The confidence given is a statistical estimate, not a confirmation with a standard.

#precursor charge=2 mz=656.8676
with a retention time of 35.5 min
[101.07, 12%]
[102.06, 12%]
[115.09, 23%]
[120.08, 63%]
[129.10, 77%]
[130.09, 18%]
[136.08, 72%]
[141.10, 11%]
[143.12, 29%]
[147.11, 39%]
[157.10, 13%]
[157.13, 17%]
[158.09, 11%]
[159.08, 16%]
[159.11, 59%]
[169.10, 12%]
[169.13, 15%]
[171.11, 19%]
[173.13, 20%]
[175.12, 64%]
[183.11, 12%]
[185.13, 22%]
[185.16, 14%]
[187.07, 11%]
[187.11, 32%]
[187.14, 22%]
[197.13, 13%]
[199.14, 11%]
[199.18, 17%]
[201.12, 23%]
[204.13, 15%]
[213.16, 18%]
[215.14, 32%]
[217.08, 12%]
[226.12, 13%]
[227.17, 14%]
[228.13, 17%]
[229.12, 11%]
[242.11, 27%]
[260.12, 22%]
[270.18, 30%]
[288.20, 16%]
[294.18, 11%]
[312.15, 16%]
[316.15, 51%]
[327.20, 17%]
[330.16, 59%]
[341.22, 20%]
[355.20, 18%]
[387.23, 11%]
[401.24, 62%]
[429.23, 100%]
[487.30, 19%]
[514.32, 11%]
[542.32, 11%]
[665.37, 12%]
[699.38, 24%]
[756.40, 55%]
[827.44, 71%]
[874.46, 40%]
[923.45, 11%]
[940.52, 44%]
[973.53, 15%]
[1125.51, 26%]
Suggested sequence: TGTILAGPDIQAR (99%)
Modifications: none
Elemental formula: C56H97N17O19
Theoretical neutral mass: 1311.7147 Da
Explained intensity: 23%
Backbone bonds with an ion: 8 of 12
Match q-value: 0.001
Assigned peaks: 101.07 imm Q, 158.09 y1-NH3+, 159.08 b2+, 175.12 y1+, 226.12 int. AGP, 242.11 b3-H2O+, 260.12 b3+, 355.20 b4-H2O+, 487.30 y4+, 699.38 y6+, 756.40 y7+, 827.44 y8+, 940.52 y9+

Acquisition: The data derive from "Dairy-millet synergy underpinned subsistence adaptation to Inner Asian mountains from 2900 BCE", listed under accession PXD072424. Sample conditions: organism: Homo sapiens; material: dental calculus; extract: EDTA demineralization, FASP tryptic digest. Proteolytic enzyme: trypsin. Spectrometer: Q Exactive HF.